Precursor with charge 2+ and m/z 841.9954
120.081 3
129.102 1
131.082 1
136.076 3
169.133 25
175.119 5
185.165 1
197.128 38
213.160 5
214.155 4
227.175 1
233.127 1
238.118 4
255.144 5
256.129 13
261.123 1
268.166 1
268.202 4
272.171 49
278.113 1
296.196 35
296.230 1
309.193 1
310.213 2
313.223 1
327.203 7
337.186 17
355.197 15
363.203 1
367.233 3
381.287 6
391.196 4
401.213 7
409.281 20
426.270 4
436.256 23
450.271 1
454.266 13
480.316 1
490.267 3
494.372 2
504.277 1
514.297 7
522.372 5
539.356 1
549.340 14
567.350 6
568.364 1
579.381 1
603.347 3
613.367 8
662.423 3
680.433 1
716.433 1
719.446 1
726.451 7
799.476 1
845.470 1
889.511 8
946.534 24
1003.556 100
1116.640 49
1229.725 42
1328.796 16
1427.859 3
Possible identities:
1) SAPVVLLGGYIVLEPR	0.99
Theoretical neutral mass: 1681.9767 Da | Precursor error: -0.3 ppm | Explained intensity: 93% | Bond coverage: 13 of 15 | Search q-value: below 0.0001 | Species: Salmonella enterica | Precursor neutral mass: 1681.976 Da | Stretches of unproven order: S1-P3
Fragment matches:
- 1003.556: y9
- 272.171: y2
- 1116.640: y10
- 1229.725: y11
- 197.128: internal PV
- 296.196: internal PVV
- 169.133: internal PV-CO
- 946.534: y8
- 436.256: b5-H2O
- 409.281: internal PVVL
- 337.186: b4-H2O
- 1328.796: y12
- 355.197: b4
- 549.340: b6-H2O
- 256.129: b3
- 454.266: b5
- 889.511: y7
- 613.367: y5
- 726.451: y6
- 514.297: y4
- 327.203: a4
- 401.213: y3
- 567.350: b6
- 255.144: y2-NH3
- 175.119: y1
- 213.160: internal VL
- 391.196: internal LGGY
- 238.118: b3-H2O
- 426.270: a5
- 1427.859: y13
- 662.423: b7-H2O
- 367.233: internal APVV
- 136.076: immonium Y
- 539.356: a6
- 185.165: internal VL-CO
- 680.433: b7
- 268.166: internal APV
- 278.113: internal GGY
- 227.175: internal LL
- 131.082: a2
- 719.446: b8-H2O

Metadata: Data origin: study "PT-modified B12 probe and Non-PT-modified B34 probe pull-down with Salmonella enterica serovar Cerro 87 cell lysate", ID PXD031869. The sample analysed here came from Salmonella enterica subsp. enterica serovar Cerro. The digestion used trypsin. The mass spectrometer was Q Exactive.